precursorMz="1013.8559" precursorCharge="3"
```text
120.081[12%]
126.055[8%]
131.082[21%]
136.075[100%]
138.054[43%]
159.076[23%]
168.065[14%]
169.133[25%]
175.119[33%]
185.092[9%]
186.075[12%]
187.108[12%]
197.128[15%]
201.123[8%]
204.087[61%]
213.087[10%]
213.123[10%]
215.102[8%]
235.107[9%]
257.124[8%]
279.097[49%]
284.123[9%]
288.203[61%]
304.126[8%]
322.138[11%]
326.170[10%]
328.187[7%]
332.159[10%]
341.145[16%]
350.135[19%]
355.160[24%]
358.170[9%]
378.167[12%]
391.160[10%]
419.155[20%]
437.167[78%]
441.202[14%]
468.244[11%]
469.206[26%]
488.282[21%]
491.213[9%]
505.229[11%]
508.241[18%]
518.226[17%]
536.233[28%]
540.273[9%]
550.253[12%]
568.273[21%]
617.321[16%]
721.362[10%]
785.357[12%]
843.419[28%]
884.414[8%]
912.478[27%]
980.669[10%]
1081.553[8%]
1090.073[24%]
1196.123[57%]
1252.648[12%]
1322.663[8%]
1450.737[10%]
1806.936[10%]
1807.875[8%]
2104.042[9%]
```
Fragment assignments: Imm-F at 120.081, a2 at 131.082, Imm-Y at 136.075, b2 at 159.076, int. VP-CO at 169.133, y1 at 175.119, int. PD-CO at 185.092, int. DV-CO at 187.108, int. VP at 197.128, int. PD at 213.087, int. DV at 215.102, int. AY at 235.107, int. QQ at 257.124, int. YD at 279.097, y2 at 288.203, b3-H2O at 304.126, b3 at 322.138, int. LPD at 326.170, int. DVL at 328.187, int. PDQ at 341.145, int. AYD at 350.135, int. YDV at 378.167, b4-H2O at 419.155, b4 at 437.167, int. PDQQ at 469.206, y4 at 488.282, a5 at 508.241, b5-H2O at 518.226, b5 at 536.233, int. PDQQV at 568.273, y5 at 617.321, y7 at 843.419, y15^2+ at 912.478, y18-NH3^2+ at 1081.553, y18^2+ at 1090.073, y20^2+ at 1196.123, y21^2+ at 1252.648, y15-NH3 at 1806.936
Suggested sequence: SAYDVLPDQQVPFLQPLREPEEAELR
How sure: 0.90
Competing matches: none in contention
Calculated mass: 3038.5349 Da
Precursor mass error: +3.6 ppm
Bond coverage: 12 of 25
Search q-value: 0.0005
Measured neutral mass: 3038.546 Da
Order not shown by the fragments: S1-A2, P7-D8, Q9-V11, P12-E19, P20-E21, A23-E24

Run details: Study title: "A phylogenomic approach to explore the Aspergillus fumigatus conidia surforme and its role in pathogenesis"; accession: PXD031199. Recorded for this sample: material: conidial surface peptides (trypsin shaving); medium: potato dextrose agar. Enzyme: trypsin. Instrument = Q Exactive HF.